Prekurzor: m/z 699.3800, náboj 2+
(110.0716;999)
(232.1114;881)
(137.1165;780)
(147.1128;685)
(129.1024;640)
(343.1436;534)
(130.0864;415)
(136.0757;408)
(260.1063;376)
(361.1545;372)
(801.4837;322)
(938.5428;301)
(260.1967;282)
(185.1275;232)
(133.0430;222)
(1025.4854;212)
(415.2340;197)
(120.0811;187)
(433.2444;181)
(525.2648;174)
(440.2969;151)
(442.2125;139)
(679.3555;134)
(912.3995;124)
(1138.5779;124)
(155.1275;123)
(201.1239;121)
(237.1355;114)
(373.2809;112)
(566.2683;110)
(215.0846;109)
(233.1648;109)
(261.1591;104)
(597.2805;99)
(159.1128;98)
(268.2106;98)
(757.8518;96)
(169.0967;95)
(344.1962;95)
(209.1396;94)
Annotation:
* 147.1128 = y1
* 260.1967 = y2
* 373.2809 = y3
* 801.4837 = y8
* 938.5428 = y9
* 260.1063 = b2
* 361.1545 = b3
* 597.2805 = b5
* 912.3995 = b9
* 1025.4854 = b10
* 1138.5779 = b11
* 129.1024 = y1-18
* 130.0864 = y1-17
* 343.1436 = b3-18
* 442.2125 = b4-18
* 133.0430 = a1
* 232.1114 = a2
* 201.1239 = int. VT
* 209.1396 = int. VH-28
* 237.1355 = int. VH
* 110.0716 = imm H
ID: C[+57.0215]VTVHGSNGLLIK
Certainty: 99%
Lower-ranked matches: none close
Modifications: carbamidomethylation on C1 | Formula: C60H104N18O18S | Precursor mass error: -3.0 ppm | Intensity explained: 67% | Organism: Homo sapiens | Precursor neutral mass: 1396.745 Da | Residues the ladder does not order: C1-V2, G6-G9

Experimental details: Source species: Homo sapiens. Sample conditions: material: eutopic endometrial stromal cells; clinical group: control (no endometriosis); method: SILAC spike-in standard, Q Exactive LC-MS/MS. The digestion used trypsin. Fragment ions were generated by HCD.